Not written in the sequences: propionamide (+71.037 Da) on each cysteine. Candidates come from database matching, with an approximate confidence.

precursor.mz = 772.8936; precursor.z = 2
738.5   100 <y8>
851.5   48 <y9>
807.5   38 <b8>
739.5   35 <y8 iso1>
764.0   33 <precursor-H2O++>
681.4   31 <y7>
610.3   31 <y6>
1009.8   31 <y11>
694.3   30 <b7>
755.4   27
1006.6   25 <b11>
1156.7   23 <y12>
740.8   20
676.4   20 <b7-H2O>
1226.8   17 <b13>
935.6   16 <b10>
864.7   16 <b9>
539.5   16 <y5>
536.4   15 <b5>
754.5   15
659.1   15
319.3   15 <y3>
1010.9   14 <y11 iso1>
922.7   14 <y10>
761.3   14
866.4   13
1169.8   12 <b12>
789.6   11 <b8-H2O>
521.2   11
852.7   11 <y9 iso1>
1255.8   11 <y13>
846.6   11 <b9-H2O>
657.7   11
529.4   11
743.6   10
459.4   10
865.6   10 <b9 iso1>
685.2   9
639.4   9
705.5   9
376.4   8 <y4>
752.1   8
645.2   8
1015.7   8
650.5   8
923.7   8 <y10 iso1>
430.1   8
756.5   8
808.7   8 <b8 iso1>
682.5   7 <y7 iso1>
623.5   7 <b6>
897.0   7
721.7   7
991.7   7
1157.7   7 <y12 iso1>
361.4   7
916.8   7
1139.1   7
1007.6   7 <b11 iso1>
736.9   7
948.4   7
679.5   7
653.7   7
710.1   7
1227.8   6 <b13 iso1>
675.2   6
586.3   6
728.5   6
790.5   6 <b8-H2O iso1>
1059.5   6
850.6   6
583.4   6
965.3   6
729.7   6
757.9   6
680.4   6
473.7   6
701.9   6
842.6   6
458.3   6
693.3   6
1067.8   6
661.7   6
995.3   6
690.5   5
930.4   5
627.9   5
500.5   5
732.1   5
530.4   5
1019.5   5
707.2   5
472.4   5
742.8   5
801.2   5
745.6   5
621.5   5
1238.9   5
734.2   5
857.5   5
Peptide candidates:
#1 AAM(ox)VFSALGAAYGTAK - 99%
Mods: oxidation on M3 | Molecular formula: C69H109N17O21S | Calculated mass: 1543.7705 Da | Mass error: +1.4 ppm | Matched intensity: 59% | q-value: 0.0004 | Taxon: Homo sapiens | Measured neutral mass: 1543.773 Da | Peptide ends: one end was not made by the enzyme | Stretches of unproven order: A1-M3, T14-K16

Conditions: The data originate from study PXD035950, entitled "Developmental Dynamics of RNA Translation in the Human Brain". In terms of species, the sample is from Homo sapiens. Sample details: material: neurons. Digested with trypsin. Note that the data were acquired on LTQ Orbitrap Velos with CID fragmentation. Low-resolution MS/MS; allow 0.5 m/z on fragment masses.